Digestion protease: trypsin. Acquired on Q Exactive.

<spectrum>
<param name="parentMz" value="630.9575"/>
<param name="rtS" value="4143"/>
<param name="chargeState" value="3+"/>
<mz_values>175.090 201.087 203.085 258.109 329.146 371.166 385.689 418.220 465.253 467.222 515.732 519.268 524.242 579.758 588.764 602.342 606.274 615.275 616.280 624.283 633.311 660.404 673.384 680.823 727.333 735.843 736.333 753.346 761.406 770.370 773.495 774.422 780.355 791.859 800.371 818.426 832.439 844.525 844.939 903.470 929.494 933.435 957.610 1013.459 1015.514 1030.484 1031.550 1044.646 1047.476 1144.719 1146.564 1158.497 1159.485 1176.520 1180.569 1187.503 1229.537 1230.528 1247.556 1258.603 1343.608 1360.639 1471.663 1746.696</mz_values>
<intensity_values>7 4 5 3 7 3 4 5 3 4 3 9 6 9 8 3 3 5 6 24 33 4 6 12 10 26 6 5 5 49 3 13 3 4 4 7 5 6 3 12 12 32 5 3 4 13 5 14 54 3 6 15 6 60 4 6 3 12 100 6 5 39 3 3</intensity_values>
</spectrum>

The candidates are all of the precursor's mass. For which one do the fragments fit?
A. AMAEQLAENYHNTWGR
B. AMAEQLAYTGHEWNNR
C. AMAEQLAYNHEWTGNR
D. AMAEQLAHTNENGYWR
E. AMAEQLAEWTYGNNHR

Best fit: A

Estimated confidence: 99%
What each peak is: a2 (175.09), int AE (201.09), b2 (203.09), int EQ (258.11), int AEQ (329.15), y6^2 (385.69), y3 (418.22), y7^2 (467.22), y8-NH3^2 (515.73), y4 (519.27), y8^2 (524.24), y9-H2O^2 (579.76), y9^2 (588.76), y10-H2O^2 (615.28), y5-NH3 (616.28), y10^2 (624.28), y5 (633.31), y11^2 (680.82), y12-H2O^2 (735.84), y12-NH3^2 (736.33), y6-NH3 (753.35), y6 (770.37), y13-H2O^2 (800.37), y7 (933.44), y8 (1047.48), y9-NH3 (1159.49), y9 (1176.52), y10-H2O (1229.54), y10-NH3 (1230.53), y10 (1247.56), y11-NH3 (1343.61), y11 (1360.64), y12-NH3 (1471.66)